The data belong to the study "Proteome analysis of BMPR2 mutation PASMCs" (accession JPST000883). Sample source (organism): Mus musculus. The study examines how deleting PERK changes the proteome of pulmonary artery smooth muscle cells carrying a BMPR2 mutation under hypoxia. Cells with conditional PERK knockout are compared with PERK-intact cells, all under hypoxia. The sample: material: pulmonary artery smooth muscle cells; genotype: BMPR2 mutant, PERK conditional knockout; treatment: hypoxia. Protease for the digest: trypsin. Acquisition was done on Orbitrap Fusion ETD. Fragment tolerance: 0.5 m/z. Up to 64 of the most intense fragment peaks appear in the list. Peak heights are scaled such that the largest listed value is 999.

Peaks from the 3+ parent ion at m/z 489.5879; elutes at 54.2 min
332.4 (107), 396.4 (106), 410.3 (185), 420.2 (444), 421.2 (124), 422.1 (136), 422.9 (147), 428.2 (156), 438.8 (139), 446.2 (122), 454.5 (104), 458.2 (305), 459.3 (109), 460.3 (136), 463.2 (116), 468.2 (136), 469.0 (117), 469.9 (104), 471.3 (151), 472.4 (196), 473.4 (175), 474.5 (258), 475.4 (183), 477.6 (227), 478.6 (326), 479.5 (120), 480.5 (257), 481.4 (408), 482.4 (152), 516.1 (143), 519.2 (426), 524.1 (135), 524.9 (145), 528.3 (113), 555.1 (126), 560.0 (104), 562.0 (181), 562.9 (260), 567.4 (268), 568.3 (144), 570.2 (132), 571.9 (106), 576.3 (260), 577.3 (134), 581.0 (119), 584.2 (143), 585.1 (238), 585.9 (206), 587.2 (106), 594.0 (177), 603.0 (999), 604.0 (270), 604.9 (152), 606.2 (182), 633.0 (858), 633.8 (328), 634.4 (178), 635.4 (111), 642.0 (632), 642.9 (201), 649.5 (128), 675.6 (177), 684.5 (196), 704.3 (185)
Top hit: ALMGLYNGQVLC(cam)K
Match confidence: very high, 99%
Formula: C64H107N17O18S2; Monoisotopic mass: 1465.7421 Da; Precursor error: -0.2 ppm; Bonds covered: 6 of 12; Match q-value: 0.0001; Protein: Trifunctional enzyme subunit alpha, mitochondrial (Hadha, Q8BMS1); Residues whose order the peaks leave open: A1-L2, G4-N7, G8-Q9, C12-K13
Assignments:
- 420.2: y3
- 421.2: y3 M+1
- 519.2: y4
- 576.3: y10²⁺
- 581.0: b11²⁺
- 642.0: y11²⁺
- 704.3: y6